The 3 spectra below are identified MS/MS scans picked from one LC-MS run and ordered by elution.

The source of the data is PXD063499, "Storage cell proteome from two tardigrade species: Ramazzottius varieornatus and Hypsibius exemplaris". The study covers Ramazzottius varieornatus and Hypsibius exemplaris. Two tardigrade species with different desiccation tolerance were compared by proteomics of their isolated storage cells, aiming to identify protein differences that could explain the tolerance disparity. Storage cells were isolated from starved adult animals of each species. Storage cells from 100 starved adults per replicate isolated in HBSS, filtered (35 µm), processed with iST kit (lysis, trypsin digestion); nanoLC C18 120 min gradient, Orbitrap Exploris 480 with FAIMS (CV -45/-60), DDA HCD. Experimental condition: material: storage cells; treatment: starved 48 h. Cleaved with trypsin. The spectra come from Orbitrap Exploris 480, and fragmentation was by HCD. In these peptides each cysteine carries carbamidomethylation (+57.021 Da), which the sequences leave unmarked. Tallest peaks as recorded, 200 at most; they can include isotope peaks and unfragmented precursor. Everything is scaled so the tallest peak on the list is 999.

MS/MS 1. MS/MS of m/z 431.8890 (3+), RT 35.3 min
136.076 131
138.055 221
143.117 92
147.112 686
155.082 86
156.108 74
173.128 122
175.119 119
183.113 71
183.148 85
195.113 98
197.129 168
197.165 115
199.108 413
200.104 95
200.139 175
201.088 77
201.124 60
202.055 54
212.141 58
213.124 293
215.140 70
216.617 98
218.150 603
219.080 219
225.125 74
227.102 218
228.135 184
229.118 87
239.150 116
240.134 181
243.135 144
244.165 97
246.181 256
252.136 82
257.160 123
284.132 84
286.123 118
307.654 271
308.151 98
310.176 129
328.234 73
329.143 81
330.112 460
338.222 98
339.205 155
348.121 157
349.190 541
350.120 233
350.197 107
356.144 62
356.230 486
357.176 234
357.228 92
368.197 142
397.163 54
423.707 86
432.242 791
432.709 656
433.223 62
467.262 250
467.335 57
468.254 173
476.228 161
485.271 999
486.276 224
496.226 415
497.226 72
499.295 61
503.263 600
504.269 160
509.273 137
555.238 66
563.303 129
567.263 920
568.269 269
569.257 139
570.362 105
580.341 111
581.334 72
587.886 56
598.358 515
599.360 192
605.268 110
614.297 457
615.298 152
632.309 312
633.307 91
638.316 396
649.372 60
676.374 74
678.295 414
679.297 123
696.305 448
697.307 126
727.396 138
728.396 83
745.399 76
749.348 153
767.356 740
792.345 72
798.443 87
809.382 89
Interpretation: KQVELEAM(+15.99)MAK
Reliability: 0.95
Explained intensity: 57%
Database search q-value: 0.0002
Annotation: 485.271 b4, 567.263 y5, 147.112 y1, 218.150 y2, 503.263 y5-CH4SO, 349.190 y3, 598.358 b5, 356.230 b3, 330.112 int(EAM(+15.99)-H2O), 696.305 y6, 496.226 y4, 678.295 y6-H2O, 632.309 y6-CH4SO, 568.269 y5 isotope, 467.262 b4-H2O, 357.176 int(QVE), 350.120 int(AM(+15.99)M), 486.276 b4 isotope, 219.080 int(AM(+15.99)), 599.360 b5 isotope, 228.135 int(QV), 240.134 b2-NH3, 200.139 y2-H2O, 504.269 y5-CH4SO isotope, 348.121 int(EAM(+15.99)), 339.205 b3-NH3, 243.135 b4^2+, 727.396 b6, 697.307 y6 isotope, 679.297 y6-H2O isotope, 257.160 b2, 239.150 b2-H2O, 580.341 b5-H2O, 350.197 y3 isotope, 570.362 a5, 338.222 b3-H2O, 633.307 y6-CH4SO isotope, 809.382 y7, 229.118 int(VE), 798.443 b7, 284.132 y5^2+, 728.396 b6 isotope, 252.136 y5-CH4SO^2+, 201.088 int(EA), 328.234 a3, 581.334 b5-NH3, 497.226 y4 isotope, 201.124 y2-NH3

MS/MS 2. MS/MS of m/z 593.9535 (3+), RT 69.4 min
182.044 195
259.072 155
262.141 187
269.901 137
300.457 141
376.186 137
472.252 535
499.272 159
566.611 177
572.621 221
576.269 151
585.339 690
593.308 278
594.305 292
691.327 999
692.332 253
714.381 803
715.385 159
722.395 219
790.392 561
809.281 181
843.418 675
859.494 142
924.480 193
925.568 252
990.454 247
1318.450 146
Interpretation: RISDLEEM(+15.99)VSDLNDK
Reliability: 0.99
Explained intensity: 66%
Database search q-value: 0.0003
Annotation: 691.327 y6, 714.381 b6, 585.339 b5, 843.418 b7, 790.392 y7, 472.252 b4, 692.332 y6 isotope, 990.454 b8, 572.621 precursor-CH4SO^3+, 262.141 y2, 715.385 b6 isotope, 376.186 y3

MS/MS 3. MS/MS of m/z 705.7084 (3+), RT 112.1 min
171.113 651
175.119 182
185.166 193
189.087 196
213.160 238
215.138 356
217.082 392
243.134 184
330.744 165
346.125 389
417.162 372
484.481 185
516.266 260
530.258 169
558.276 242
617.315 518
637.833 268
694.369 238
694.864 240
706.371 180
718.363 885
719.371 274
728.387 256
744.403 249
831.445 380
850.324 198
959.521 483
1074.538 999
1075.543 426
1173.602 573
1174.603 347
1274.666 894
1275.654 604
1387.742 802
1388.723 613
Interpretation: VASEELVLTVDQLTTGFHR
Reliability: 0.99
Explained intensity: 79%
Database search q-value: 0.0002
Annotation: 1074.538 y9, 1274.666 y11, 718.363 y6, 1387.742 y12, 171.113 b2, 1173.602 y10, 617.315 y5, 959.521 y8, 1075.543 y9 isotope, 217.082 int(SE), 346.125 int(SEE), 831.445 y7, 417.162 int(ASEE), 215.138 int(LT), 1174.603 y10 isotope, 719.371 y6 isotope, 637.833 y11^2+, 516.266 y4, 728.387 b7, 694.369 y12^2+, 213.160 int(LV), 189.087 int(SE-CO), 185.166 int(LV-CO), 243.134 int(EL), 175.119 y1